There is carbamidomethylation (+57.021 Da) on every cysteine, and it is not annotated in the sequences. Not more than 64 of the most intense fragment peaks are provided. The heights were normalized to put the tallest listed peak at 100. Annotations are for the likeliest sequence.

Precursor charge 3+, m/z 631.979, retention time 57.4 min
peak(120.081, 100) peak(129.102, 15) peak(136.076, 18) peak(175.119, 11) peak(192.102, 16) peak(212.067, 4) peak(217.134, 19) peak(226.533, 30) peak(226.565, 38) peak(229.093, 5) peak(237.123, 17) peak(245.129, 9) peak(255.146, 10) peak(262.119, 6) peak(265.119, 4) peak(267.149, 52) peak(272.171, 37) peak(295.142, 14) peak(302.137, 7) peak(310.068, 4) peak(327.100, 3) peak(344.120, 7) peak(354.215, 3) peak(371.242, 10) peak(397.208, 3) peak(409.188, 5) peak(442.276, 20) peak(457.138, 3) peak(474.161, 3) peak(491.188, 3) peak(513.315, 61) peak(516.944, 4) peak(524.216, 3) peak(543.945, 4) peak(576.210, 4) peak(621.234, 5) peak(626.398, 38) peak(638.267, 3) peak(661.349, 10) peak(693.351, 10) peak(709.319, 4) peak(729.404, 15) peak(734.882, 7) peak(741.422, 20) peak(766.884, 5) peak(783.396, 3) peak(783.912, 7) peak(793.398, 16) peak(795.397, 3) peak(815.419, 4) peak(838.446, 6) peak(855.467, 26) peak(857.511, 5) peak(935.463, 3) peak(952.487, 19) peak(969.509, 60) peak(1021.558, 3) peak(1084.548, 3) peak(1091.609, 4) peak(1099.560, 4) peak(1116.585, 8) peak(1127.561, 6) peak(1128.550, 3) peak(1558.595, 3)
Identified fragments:
mz,ion
120.081,immonium F
136.076,immonium Y
237.123,a2
793.398,y6
729.404,y6-CH4SO
175.119,y1
693.351,y11++
661.349,y11-CH4SO++
302.137,internal TEA
734.882,y12-CH4SO++
766.884,y12++
265.119,b2
543.945,y13+++
1091.609,y9-CH4SO
815.419,y13++
709.319,internal PFTEAY
1084.548,y8
397.208,y6++
354.215,internal KPQ
Proposed peptides:
* YTPFTEAYKPQVFM[+15.9949]R (probable, 90%)
Modified residues: oxidation on M14
Theoretical neutral mass: 1892.9131 Da
Backbone bonds with an ion: 6 of 14
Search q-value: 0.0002
Source protein: Elongation factor Tu (FOMPIDRAFT_1022100, S8G0Q5)
Precursor neutral mass: 1892.915 Da
Order not shown by the fragments: Y1-T2, T5-A7, Y8-K9, P10-M14
Probable co-eluting peptide: FFNNDIAAVPR/2 at m/z 632.33, with y2 272.171, b2 295.142, y3 371.242, b3 409.188, y4 442.276, y5 513.315, y6 626.398, y8 855.467, y9 969.509, y10 1116.585

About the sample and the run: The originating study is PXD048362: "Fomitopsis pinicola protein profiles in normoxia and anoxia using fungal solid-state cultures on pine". Sampled organism(s): Fomitopsis pinicola. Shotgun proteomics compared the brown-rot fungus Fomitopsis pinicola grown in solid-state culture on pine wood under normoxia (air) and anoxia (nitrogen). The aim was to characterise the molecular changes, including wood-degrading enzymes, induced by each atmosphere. Digested with trypsin. Which instrument? Orbitrap Exploris 480.